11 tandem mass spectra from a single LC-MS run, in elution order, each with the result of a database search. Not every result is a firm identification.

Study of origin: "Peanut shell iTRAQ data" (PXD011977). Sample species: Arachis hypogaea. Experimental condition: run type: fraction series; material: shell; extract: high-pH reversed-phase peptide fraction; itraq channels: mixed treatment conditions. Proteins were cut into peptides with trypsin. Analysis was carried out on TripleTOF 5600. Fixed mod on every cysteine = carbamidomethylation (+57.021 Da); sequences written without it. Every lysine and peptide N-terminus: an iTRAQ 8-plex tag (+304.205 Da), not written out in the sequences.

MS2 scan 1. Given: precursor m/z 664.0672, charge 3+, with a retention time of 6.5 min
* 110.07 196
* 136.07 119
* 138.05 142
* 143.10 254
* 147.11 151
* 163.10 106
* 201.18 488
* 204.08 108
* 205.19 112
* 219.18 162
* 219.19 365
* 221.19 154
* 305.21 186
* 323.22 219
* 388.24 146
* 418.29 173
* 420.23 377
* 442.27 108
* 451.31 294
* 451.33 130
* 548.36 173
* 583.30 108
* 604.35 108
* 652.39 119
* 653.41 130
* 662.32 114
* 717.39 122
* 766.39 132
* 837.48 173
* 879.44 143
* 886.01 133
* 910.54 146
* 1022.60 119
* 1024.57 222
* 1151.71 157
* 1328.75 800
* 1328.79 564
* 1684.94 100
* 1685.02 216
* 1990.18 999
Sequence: no reliable match
Measured neutral mass: 1989.180 Da

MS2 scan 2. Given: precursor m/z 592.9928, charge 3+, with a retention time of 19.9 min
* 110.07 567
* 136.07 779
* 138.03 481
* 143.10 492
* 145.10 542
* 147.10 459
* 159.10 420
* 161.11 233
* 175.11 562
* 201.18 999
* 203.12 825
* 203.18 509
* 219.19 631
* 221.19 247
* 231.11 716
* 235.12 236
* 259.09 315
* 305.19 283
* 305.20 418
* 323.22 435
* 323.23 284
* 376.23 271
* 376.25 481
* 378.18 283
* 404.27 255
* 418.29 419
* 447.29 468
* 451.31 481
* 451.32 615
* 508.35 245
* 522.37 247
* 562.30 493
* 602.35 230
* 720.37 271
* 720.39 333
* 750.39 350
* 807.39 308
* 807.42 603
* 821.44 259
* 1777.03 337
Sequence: AASGSEHSTPPK
Match confidence: low, 55%
Alternative assignments: none of these, low, 45%
Measured neutral mass: 1775.957 Da
Fragment ions: 323.22: y3++ | 376.25: b1+ | 447.29: b2+ | 451.32: y1+ | 807.42: b6+

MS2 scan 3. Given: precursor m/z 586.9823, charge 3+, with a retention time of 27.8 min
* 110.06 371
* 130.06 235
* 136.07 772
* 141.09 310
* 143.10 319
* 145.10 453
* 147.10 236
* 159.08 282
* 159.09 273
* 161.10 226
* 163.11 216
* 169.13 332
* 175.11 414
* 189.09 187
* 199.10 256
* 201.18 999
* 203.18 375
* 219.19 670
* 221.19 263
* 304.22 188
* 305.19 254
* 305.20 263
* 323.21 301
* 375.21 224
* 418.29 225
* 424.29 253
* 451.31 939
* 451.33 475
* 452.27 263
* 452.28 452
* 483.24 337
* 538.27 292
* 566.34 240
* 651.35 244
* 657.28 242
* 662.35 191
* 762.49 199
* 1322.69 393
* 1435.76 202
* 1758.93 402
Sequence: unidentified
Measured neutral mass: 1757.925 Da

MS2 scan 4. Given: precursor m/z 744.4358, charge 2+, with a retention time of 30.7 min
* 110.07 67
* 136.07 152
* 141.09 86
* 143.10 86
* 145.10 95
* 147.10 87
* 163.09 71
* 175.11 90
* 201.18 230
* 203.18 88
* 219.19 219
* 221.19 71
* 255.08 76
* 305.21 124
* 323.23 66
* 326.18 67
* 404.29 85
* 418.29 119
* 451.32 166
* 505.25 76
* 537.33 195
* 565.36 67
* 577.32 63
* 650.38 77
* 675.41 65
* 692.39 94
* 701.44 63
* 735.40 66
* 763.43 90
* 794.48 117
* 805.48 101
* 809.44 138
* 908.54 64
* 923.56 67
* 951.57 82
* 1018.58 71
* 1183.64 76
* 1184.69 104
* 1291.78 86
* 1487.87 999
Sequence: no reliable match
Measured neutral mass: 1486.857 Da

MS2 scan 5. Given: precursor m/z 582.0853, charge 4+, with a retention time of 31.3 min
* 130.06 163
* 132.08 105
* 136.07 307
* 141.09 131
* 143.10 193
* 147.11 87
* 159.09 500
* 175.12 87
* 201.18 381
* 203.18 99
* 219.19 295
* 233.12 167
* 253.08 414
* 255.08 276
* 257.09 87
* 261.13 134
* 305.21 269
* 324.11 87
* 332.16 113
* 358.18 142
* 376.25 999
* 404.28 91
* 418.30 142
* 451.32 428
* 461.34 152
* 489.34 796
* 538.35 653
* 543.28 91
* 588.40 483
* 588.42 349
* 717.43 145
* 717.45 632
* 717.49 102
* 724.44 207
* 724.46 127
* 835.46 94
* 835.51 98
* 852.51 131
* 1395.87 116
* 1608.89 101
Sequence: ALVEPPYANTIQWSK
Match confidence: high, 95%
Chemical formula: C94[13C]14H169N25[15N]2O29
Calculated mass: 2324.2990 Da
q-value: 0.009
Measured neutral mass: 2324.312 Da
Fragment ions: 261.13: internal PY | 332.16: internal PYA | 358.18: internal PPY | 376.25: b1+ | 451.32: y1+ | 461.34: a2+ | 489.34: b2+ | 538.35: y2+ | 588.40: b3+ | 717.45: b4+ | 724.44: y3+ | 835.46: y4-NH3+ | 852.51: y4+ | 1608.89: y11+

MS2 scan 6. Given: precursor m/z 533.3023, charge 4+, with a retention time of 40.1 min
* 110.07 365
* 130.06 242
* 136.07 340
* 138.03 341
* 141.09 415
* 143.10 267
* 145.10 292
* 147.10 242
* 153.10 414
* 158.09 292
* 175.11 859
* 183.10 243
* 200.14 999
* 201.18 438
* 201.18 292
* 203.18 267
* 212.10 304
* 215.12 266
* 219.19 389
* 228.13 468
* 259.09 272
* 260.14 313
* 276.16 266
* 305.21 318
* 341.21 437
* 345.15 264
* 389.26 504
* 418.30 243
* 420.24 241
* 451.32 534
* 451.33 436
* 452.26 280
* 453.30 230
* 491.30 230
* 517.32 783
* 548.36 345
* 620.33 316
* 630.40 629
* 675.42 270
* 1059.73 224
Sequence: unassigned
Measured neutral mass: 2129.180 Da

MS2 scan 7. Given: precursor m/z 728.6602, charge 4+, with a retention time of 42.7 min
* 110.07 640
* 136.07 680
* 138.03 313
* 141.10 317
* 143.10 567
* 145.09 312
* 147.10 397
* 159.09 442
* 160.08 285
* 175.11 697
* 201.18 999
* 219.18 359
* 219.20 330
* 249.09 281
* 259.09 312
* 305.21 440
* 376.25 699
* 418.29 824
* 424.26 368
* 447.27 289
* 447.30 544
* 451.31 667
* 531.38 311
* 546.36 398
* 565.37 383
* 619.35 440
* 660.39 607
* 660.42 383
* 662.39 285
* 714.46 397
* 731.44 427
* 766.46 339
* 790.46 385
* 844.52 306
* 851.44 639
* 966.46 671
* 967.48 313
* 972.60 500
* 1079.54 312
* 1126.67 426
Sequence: not identified
Measured neutral mass: 2910.612 Da

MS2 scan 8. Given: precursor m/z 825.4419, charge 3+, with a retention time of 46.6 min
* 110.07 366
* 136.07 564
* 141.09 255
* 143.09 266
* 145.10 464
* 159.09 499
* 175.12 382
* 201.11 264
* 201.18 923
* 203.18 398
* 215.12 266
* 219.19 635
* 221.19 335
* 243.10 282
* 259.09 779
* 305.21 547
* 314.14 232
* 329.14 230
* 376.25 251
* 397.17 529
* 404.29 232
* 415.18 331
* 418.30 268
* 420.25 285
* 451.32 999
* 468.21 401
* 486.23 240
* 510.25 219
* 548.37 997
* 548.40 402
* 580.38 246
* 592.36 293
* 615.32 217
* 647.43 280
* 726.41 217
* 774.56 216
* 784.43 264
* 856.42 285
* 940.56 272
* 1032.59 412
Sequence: unknown
Measured neutral mass: 2473.304 Da

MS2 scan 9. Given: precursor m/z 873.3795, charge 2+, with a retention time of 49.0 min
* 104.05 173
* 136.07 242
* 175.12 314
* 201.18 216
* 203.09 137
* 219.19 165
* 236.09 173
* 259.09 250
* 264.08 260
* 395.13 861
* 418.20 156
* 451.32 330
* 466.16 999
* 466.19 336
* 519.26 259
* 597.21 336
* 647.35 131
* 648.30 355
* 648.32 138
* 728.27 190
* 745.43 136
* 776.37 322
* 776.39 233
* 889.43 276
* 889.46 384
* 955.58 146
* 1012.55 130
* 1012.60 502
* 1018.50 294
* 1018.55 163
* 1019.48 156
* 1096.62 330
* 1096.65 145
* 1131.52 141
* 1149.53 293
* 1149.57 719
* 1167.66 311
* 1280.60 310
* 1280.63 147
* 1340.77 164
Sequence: not identified
Measured neutral mass: 1744.744 Da

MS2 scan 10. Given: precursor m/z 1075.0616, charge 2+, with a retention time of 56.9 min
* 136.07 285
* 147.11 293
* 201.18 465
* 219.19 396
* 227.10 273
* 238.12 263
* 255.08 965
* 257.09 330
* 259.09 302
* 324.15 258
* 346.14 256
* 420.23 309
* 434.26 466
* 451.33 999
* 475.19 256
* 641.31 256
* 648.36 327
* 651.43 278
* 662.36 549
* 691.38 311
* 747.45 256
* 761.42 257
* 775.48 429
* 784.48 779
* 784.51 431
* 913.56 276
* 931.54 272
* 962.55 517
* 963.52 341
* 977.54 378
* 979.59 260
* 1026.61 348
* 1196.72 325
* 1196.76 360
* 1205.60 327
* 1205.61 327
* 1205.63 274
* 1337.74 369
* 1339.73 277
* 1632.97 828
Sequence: unidentified
Measured neutral mass: 2148.109 Da

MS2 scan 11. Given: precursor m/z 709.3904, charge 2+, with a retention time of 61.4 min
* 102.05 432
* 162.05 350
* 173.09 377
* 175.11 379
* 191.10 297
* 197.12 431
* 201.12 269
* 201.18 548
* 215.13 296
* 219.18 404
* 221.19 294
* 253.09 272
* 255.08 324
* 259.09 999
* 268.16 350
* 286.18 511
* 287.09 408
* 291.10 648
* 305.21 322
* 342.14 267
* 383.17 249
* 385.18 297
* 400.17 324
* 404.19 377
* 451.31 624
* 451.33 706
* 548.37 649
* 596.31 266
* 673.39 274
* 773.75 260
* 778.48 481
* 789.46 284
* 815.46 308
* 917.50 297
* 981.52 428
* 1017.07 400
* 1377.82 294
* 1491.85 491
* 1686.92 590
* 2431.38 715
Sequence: no confident match
Measured neutral mass: 1416.766 Da